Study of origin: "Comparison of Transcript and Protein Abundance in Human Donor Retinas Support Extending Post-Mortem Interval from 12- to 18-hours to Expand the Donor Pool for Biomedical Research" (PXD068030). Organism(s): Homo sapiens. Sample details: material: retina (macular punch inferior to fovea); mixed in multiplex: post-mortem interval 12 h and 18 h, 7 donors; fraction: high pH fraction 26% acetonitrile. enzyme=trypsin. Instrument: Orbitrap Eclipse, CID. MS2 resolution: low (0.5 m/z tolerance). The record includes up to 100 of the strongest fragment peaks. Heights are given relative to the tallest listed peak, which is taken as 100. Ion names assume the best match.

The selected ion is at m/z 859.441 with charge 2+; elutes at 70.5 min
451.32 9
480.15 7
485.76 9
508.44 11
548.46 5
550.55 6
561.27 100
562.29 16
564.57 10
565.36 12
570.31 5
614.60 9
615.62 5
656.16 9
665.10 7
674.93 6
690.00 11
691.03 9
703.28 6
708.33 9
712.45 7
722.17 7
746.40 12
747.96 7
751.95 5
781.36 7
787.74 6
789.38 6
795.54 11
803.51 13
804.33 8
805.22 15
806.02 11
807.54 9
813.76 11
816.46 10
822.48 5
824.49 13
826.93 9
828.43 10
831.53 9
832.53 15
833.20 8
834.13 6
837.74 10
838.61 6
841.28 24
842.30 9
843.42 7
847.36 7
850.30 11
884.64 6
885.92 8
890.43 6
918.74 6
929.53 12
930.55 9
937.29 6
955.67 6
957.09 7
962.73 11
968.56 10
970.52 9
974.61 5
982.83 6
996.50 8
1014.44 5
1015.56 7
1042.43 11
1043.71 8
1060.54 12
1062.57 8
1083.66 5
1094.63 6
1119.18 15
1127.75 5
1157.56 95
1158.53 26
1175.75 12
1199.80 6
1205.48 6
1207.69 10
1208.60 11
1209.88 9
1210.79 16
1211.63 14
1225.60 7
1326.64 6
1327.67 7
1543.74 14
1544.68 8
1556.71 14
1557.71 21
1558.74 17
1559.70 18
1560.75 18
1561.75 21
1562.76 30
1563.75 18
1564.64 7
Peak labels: 561.27 = y5 | 789.38 = y7 +LN[+0.9840] | 1062.57 = y9 +C[+57.0215]L | 1225.60 = y10 +Y | 1326.64 = y11 +T | 656.16 = b3 +[+304.2071]-STY | 816.46 = b4 +C[+57.0215] | 929.53 = b5 +L | 1042.43 = b6 +L | 1157.56 = b7 +N[+0.9840] | 1327.67 = b9 +GL | 1543.74 = b11 +TD | 850.30 = precursor-H2O(2+) | 562.29 = y5 iso1 | 930.55 = b5 iso1 | 1158.53 = b7 iso1 | 1544.68 = b11 iso1
Interpretation: [+304.2071]-STYC[+57.0215]LLN[+0.9840]GLTDR
Confidence: confident
Next best: none found
Mods: a TMTpro tag on the N-terminus, carbamidomethylation on C4 and deamidation on N7
Formula: C67[13C]7H121N17[15N]2O25S
Monoisotopic mass: 1716.8677 Da
Share of listed intensity explained: 30%
Protein: DNA-directed RNA polymerase II subunit RPB2 (POLR2B, P30876)
Location: 158-169
Species: Homo sapiens
Neutral mass: 1716.867 Da
Order not shown by the fragments: G8-L9, T10-D11